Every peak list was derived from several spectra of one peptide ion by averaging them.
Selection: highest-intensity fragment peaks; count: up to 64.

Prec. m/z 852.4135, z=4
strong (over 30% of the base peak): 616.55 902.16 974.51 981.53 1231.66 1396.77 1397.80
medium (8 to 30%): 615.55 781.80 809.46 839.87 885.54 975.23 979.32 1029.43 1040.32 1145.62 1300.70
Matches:
1. [iTRAQ8plex]-YGANVDGYSPIYNENEWSASGDVYK[iTRAQ8plex] - fairly high
Molecular formula: C139[13C]14H220N36[15N]2O50
Calculated monoisotopic mass: 3405.6251 Da
Organism: Arabidopsis thaliana
Residues whose order the peaks leave open: Y1-V5, D6-S9, I11-Y12, N13-S20, G21-K25
Peak labels: 885.54: y5, 902.16: y13++, 1040.32: y15++, 809.46: b5, 1231.66: b9, 616.55: b9++, 974.51: y14-H2O++, 1300.70: a10, 981.53: b7 or b15++

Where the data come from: Derived from Arabidopsis thaliana. Method used for fragmentation: CID. The fragment scans are low resolution (about ±0.5 m/z).